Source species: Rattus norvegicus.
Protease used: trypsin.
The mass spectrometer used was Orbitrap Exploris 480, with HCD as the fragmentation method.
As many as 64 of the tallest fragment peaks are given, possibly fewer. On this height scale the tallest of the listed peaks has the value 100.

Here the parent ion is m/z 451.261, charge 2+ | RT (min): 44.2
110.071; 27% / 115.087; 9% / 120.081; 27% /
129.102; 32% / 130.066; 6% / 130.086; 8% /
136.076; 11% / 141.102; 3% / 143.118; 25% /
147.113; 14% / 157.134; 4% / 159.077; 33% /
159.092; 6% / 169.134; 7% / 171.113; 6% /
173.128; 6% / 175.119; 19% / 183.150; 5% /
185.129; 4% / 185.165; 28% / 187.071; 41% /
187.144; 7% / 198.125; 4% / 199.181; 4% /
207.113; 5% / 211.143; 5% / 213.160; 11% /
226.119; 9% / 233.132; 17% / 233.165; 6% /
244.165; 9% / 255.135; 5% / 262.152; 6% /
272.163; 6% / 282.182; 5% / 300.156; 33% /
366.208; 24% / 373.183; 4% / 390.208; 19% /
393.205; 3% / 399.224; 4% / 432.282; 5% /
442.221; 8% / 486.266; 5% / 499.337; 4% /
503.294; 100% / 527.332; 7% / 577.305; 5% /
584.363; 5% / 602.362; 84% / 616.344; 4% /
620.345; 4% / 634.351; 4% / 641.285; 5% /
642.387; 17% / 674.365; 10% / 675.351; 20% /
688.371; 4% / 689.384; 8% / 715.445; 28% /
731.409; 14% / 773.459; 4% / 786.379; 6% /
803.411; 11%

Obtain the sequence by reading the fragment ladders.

Precursor m/z 451.261 at 2+ works out to 900.507 Da neutral mass.

With water plus a proton (19.018) as the starting point, the y ladder from the C-terminus reads:
y1 175.119: +156.101 = R
y2 262.152: +87.033 = S
y3 390.208: +128.056 = Q
y4 503.294: +113.086 = L/I
y5 602.362: +99.068 = V
y6 715.445: +113.083 = L/I
What is left from the last y ion to MH+: 186.07 = a gap, perhaps W, or A + D, or E + G

b fragments, read from the N-terminus, starting with one proton (1.007):
b(n) 187.071: +186.064 = a gap, perhaps W, or A + D, or E + G
b(n) 300.156: +113.085 = L/I
b(n) 399.224: +99.068 = V

Together the steps give <186.064>LVLQSR, with each open stretch written as its mass. Read L as L or I.

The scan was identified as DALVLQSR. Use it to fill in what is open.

Gap 186.064 -> DA (186.064)
Its calculated mass is 900.503 Da, and the precursor gives 900.507.

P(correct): 0.99
Annotated peaks: 157.134 is internal AL-CO, 159.077 is a(2), 175.119 is y(1), 185.129 is internal AL, 185.165 is internal LV-CO, 187.071 is b(2), 213.160 is internal LV, 262.152 is y(2), 272.163 is a(3), 300.156 is b(3), 373.183 is y(3)-NH3, 390.208 is y(3), 399.224 is b(4), 486.266 is y(4)-NH3, 503.294 is y(4), 602.362 is y(5), 715.445 is y(6)